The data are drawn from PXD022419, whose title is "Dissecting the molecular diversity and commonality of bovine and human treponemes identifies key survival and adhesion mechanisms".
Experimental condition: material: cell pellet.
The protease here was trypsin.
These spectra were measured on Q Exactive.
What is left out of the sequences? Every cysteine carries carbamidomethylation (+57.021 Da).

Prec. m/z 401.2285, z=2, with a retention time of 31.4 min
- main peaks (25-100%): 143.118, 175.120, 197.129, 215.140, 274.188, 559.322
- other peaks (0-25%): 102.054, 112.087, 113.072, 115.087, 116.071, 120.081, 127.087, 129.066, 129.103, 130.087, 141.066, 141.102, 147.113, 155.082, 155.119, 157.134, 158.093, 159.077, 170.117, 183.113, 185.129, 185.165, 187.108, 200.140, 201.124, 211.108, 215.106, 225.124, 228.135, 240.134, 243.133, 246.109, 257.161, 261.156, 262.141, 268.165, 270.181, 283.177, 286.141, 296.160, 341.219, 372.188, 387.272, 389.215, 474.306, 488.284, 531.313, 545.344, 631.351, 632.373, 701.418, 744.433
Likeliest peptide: ELAVDVR
Confidence in the match: 99%
PTMs: none
Formula: C34H60N10O12
Share of listed intensity explained: 56%
Bonds covered: 5 of 6
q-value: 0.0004
Precursor neutral mass: 800.442 Da
Order not fixed by the main ion series: E1-L2
Identified fragments: y(1) at 175.120, y(2) at 274.188, y(3) at 389.215, y(4) at 488.284, y(5) at 559.322, b(2) at 243.133, y(1)-NH3 at 158.093, y(2)-NH3 at 257.161, y(3)-NH3 at 372.188, b(2)-H2O at 225.124, b(3)-H2O at 296.160, a(1) at 102.054, a(2) at 215.140, int LA-CO at 157.134, int LA at 185.129, int AVD at 286.141, Imm-R-NH3 at 112.087